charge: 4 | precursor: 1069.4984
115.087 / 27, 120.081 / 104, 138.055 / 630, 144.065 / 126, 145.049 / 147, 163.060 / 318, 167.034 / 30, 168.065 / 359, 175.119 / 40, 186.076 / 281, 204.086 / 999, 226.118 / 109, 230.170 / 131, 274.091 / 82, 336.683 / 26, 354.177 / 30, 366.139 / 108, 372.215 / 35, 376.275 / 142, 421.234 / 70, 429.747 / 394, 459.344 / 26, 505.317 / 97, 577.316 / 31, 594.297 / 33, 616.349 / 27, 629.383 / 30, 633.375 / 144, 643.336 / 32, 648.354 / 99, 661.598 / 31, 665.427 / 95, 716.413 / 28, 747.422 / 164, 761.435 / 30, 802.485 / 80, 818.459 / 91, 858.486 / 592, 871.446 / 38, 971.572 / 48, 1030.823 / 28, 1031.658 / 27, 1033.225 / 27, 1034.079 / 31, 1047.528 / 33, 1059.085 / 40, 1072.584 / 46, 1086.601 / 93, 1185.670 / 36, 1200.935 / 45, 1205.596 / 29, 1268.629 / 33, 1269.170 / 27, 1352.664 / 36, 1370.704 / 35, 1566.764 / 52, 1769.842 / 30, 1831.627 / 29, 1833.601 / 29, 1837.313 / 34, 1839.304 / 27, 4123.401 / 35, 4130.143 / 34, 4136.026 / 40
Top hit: [+229.1629]-AEFAVANDTGFVDIPQQEK[+229.1629] with an N-glycan of about 1737 Da, composition not settled, taking the precursor as the M+1 isotope peak (prob. 0.90)
Explained peaks: 376.28 y1, 505.32 y2, 633.38 y3, 761.44 y4, 858.49 y5, 429.75 y5 2+, 971.57 y6, 1086.60 y7, 1185.67 y8, 577.32 b3, 648.35 b4, 747.42 b5, 818.46 b6, 1047.53 b8, 1205.60 b10, 1352.66 b11, 1566.76 b13, 616.35 y3-NH3, 372.22 y4-H2O 2+, 421.23 y5-NH3 2+, 138.06 ox HexNAc fragment, 144.07 ox HexNAc fragment, 168.07 ox HexNAc-2H2O, 186.08 ox HexNAc-H2O, 204.09 ox HexNAc, 366.14 ox HexHexNAc, 1269.17 Y0 2+, 1370.70 Y1 2+, 226.12 int(PQ), 354.18 int(PQQ), 120.08 imm(F), 230.17 cleaved tag

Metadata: Species: Mus musculus. Primary mouse lung fibroblasts were adapted for two weeks to different temperatures and medium osmolarities to study proteome and phosphoproteome adaptation to changes in water potential. Ten samples (five conditions in duplicate) were TMT-labelled, pooled and fractionated. The digesting enzyme was trypsin. Peptides were fragmented with HCD and the spectra were recorded on Q Exactive.